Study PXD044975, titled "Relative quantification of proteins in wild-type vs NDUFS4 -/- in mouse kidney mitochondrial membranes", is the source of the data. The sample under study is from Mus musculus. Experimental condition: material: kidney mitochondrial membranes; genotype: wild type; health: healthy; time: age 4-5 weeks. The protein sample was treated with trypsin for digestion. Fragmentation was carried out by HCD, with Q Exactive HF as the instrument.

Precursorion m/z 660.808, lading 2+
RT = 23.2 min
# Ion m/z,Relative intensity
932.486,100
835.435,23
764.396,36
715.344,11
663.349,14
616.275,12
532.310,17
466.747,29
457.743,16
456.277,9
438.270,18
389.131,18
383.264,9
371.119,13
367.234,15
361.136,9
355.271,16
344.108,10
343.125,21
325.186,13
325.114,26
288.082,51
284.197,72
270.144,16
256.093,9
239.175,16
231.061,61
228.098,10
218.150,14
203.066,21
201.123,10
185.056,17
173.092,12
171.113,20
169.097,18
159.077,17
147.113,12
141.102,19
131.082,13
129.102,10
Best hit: DDGTPATMSQVAK, very high, 99%
Monoisotopic mass: 1319.6027 Da
Share of listed intensity explained: 68%
Bonds covered: 9 of 12
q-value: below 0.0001
Precursor neutral mass: 1319.601 Da
Order not fixed by the main ion series: S9-V11
Matched peaks:
m/z 932.486: y9
m/z 231.061: b2
m/z 288.082: b3
m/z 764.396: y7
m/z 466.747: y9(2+)
m/z 835.435: y8
m/z 203.066: a2
m/z 171.113: VA internal
m/z 141.102: PA-28 internal
m/z 389.131: b4
m/z 169.097: PA internal
m/z 532.310: y5
m/z 159.077: GT internal
m/z 270.144: TPA internal
m/z 457.743: y9-18(2+)
m/z 218.150: y2
m/z 663.349: y6
m/z 131.082: GT-28 internal
m/z 371.119: b4-18
m/z 616.275: PATMSQ internal
m/z 147.113: y1
m/z 173.092: AT internal
m/z 129.102: y1-18
m/z 201.123: y2-17
m/z 361.136: a4